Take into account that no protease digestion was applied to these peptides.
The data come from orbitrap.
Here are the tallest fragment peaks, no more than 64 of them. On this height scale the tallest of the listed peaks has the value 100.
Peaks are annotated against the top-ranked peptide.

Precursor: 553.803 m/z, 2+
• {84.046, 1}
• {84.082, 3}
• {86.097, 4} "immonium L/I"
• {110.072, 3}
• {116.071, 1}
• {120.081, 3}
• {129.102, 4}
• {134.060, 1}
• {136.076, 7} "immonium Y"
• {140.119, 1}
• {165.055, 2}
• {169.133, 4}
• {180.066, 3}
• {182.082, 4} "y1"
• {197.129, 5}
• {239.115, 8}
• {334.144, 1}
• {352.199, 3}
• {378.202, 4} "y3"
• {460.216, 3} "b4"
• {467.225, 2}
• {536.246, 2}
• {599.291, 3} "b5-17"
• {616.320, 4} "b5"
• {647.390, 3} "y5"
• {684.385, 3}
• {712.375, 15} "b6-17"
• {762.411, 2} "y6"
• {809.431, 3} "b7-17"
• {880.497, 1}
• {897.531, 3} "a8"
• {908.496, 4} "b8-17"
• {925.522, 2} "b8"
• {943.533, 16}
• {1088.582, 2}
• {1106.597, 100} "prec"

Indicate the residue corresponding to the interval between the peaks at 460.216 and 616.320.
Spacing 156.104 -> arginine (R), residue mass 156.101.

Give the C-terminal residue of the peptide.
Tyrosine, i.e. Y.

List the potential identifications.
STRDRIPVY
Reliability: 99%

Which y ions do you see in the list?
y1, y3, y5 and y6.

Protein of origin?
Endonuclease domain-containing 1 protein (ENDOD1, O94919), residues 70 to 78.

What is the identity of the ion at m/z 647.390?
The ion y5 gives the peak at m/z 647.390; it corresponds to the last 5 residues (RIPVY), charge 1+.

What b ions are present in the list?
b4, b5 and b8.